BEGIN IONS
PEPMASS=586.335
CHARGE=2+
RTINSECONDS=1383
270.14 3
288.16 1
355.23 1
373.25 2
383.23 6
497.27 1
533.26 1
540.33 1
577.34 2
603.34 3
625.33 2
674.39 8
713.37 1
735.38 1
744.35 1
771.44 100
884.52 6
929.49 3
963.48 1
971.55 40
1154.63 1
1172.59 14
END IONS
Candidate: SISLPASAVAGAK (confidence 90%)
Modified residues: none | Intensity explained: 85% | Order not fixed by the main ion series: S1-I2, S7-K13
Peak assignments:
270.14,b3-H2O
288.16,b3
383.23,b4-H2O
577.34,prec-H2O(2+)
603.34,y7
674.39,y8
771.44,y9
884.52,y10
971.55,y11

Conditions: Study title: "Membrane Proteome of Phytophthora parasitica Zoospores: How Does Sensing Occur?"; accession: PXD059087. Species sampled: Phytophthora nicotianae. Sample conditions: material: zoospore cell body membrane fraction; time: zoospore stage; medium: V8 liquid medium, then 2% water agar for 7 days, zoospores released in water; extract: membrane-enriched (Mem-PER), SDS-PAGE gel band in-gel tryptic digest. The proteins underwent trypsin digestion. For these measurements the instrument was timsTOF Pro.